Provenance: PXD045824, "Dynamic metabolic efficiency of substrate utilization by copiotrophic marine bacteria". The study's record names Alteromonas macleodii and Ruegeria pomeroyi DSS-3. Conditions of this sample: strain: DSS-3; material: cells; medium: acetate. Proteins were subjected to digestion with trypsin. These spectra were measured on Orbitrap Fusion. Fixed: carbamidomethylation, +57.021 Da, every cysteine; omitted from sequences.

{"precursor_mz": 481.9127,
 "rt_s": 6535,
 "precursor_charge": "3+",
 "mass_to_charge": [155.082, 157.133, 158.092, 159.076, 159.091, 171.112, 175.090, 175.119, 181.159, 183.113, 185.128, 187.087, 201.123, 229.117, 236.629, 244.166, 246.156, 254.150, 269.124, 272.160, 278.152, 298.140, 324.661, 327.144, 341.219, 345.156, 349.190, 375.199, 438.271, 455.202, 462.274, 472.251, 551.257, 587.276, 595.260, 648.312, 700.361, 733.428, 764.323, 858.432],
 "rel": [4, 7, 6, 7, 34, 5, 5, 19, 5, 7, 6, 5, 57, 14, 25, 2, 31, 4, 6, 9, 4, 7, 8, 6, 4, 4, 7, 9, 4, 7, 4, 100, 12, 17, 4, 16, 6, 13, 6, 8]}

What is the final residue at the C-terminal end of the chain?
Arginine, written R.

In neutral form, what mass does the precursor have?
From (m/z − 1.00728) × 3 we get 1442.716 Da.

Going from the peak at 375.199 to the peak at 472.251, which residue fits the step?
Spacing 97.052 -> proline (P), residue mass 97.053.

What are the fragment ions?
175.119 is y1; 246.156 is y2; 375.199 is y3; 472.251 is y4; 236.629 is y4(2+); 587.276 is y5; 700.361 is y6; 858.432 is y8; 158.092 is y1-NH3; 455.202 is b5-H2O; 157.133 is internal AI-CO; 159.076 is internal SA; 183.113 is internal IS-H2O; 185.128 is internal AI; 201.123 is internal IS; 229.117 is internal LD; 254.150 is internal SAI-H2O; 272.160 is internal SAI; 298.140 is internal PEA; 327.144 is internal AWS-H2O; 345.156 is internal AWS; 159.091 is immonium W

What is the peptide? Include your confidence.
GAWSAISALDPEAR (0.99)

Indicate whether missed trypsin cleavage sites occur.
No, none.

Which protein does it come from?
Pyridoxal-phosphate dependent enzyme (SPOA0435, Q5LKE6, Ruegeria pomeroyi), residues 54 to 67.

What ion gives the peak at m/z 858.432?
Assignment for m/z 858.432: y8, i.e. the last 8 residues (SALDPEAR), charge 1+.

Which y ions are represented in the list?
y1, y2, y3, y4, y5, y6 and y8.